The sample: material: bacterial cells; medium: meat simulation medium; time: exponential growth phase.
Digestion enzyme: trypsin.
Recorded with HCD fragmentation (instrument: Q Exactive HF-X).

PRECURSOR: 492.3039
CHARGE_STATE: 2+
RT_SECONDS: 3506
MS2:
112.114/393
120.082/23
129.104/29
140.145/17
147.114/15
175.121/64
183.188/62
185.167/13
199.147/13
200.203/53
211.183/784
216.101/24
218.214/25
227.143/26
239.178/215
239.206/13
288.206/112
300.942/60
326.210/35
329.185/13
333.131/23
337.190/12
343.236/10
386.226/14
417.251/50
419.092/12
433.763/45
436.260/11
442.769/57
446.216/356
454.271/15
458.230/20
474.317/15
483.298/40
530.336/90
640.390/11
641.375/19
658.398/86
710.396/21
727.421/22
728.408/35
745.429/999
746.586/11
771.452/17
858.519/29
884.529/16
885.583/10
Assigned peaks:
175.12 y1 +R
288.21 y2 +L
417.25 y3 +E
530.34 y4 +L
658.40 y5 +Q
745.43 y6 +S
858.52 y7 +L
239.18 b2 +[+26.0157]-VL
326.21 b3 +S
454.27 b4 +Q
640.39 y5-H2O
641.38 y5-NH3
727.42 y6-H2O
728.41 y6-NH3
436.26 b4-H2O
211.18 a2
483.30 p-H2O++
216.10 int. SQ
329.19 int. LSQ
458.23 int. SQLE
Call: [+26.0157]-VLSQLELR
How sure: 0.70
Measured neutral mass: 982.593 Da